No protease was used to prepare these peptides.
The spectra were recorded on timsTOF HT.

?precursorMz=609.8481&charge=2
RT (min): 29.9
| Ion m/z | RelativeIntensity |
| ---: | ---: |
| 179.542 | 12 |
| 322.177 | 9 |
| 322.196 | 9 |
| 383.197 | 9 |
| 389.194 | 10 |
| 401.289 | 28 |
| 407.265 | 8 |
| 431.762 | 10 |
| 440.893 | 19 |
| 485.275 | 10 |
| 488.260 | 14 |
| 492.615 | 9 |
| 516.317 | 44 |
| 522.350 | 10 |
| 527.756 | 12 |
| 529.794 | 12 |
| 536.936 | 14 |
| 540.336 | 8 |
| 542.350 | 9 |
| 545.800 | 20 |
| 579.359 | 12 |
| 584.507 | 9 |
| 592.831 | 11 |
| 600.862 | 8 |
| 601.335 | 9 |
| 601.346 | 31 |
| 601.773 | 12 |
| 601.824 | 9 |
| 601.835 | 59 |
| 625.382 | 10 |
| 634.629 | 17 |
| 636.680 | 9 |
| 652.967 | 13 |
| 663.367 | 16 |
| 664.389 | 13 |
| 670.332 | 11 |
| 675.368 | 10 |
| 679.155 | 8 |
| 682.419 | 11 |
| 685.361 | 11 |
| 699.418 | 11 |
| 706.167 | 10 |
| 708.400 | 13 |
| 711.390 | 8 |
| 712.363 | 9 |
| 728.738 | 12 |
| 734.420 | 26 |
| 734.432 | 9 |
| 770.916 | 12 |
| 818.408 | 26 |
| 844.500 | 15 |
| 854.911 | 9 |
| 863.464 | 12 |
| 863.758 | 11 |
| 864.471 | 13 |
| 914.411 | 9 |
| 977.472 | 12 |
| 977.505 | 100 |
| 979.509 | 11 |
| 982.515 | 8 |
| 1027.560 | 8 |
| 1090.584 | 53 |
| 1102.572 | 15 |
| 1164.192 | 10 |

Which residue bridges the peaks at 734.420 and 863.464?
Subtraction gives 129.044, which matches the residue mass of glutamate (E) (129.043).

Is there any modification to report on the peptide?
No, none.

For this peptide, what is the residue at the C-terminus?
R (arginine).

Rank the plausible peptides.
{"KINEAFDLLR": "high"}

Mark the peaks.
[(401.289, "y3"), (485.275, "b4"), (516.317, "y4"), (545.800, "y9 2+"), (601.335, "precursor-NH3 2+"), (685.361, "b6-H2O"), (734.420, "y6"), (818.408, "b7"), (863.464, "y7"), (864.471, "y7 isotope"), (977.505, "y8"), (1027.560, "b9-NH3"), (1090.584, "y9")]

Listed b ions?
b4 and b7.

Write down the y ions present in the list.
y3, y4, y6, y7, y8 and y9.

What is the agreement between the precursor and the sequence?
The calculated m/z is 609.8457, so the error is +4.0 ppm.